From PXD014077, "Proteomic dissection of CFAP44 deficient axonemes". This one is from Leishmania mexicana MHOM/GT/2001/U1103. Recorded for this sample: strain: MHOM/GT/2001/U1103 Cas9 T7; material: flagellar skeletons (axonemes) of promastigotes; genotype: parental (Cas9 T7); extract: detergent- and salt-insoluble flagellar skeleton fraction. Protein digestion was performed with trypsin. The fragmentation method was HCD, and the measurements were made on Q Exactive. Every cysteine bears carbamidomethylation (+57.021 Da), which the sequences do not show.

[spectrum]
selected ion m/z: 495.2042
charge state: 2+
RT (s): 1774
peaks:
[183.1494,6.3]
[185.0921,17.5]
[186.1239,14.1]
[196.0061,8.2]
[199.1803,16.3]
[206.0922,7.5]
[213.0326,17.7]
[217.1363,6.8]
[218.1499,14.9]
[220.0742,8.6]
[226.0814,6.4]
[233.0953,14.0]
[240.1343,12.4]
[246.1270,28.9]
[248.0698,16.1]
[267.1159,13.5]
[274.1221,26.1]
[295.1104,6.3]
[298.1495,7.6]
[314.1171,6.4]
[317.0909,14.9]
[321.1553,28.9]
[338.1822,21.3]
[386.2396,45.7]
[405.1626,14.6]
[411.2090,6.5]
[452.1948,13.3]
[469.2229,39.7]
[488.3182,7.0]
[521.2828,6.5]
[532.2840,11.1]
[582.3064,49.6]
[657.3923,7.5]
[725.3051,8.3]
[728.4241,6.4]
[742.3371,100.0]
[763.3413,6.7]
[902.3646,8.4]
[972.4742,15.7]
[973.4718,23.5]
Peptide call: SCCLMYR, almost certain
Modified residues: only the fixed ones; Calculated mass: 988.3929 Da; Share of listed intensity explained: 56%; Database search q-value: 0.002; Precursor neutral mass: 988.394 Da; Peptide ends: one end was not made by the enzyme; Stretches of unproven order: Y6-R7
Annotated peaks: 742.3371 = y5 | 582.3064 = y4 | 469.2229 = y3 | 246.1270 = internal CL-CO | 321.1553 = y2-NH3 | 274.1221 = internal CL | 338.1822 = y2 | 248.0698 = b2 | 405.1626 = internal CLM | 267.1159 = internal MY-CO | 452.1948 = y3-NH3 | 220.0742 = a2 | 902.3646 = y6 | 725.3051 = y5-NH3 | 295.1104 = internal MY